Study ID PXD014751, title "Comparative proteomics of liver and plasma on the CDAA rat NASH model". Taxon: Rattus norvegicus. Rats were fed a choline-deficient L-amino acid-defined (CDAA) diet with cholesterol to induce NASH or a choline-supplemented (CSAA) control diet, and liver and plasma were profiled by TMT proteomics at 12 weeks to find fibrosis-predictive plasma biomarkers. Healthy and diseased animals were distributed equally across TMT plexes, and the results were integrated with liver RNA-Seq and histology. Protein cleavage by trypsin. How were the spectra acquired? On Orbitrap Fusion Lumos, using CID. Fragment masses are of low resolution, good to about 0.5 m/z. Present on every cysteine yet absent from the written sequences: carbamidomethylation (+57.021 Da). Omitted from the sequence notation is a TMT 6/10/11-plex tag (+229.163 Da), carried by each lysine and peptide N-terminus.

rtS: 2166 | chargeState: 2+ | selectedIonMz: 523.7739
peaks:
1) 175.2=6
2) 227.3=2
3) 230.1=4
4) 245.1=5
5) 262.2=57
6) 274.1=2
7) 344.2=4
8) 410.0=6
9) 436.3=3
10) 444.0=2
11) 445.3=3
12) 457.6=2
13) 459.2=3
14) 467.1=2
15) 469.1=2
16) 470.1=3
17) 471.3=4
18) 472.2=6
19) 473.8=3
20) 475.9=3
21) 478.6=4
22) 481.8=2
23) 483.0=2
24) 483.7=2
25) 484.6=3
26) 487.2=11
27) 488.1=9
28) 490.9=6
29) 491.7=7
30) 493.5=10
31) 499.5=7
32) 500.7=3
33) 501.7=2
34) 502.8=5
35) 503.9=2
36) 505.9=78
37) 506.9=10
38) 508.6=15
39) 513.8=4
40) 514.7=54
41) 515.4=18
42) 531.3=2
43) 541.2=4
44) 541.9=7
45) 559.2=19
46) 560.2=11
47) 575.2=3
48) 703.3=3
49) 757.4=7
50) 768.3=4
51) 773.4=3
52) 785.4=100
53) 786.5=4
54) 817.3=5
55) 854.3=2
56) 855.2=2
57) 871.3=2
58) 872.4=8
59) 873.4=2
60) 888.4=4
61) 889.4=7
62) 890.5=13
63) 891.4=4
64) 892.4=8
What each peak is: 785.4 b5, 262.2 y2, 514.7 precursor-18(2+), 559.2 b3, 872.4 b6, 757.4 a5, 175.2 y1, 472.2 b2, 344.2 b1, 471.3 y4-17, 768.3 b5-17, 786.5 b5 isotope, 541.2 b3-18, 703.3 y6, 575.2 y5, 854.3 b6-18, 873.4 b6 isotope, 531.3 a3
ID: NQSPESR
Confidence in the match: 95%
Could also be: none in contention
Mods: only the fixed ones; Molecular formula: C39[13C]4H72N13[15N]O16; Bonds covered: 5 of 6; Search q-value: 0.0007; Taxon: Rattus norvegicus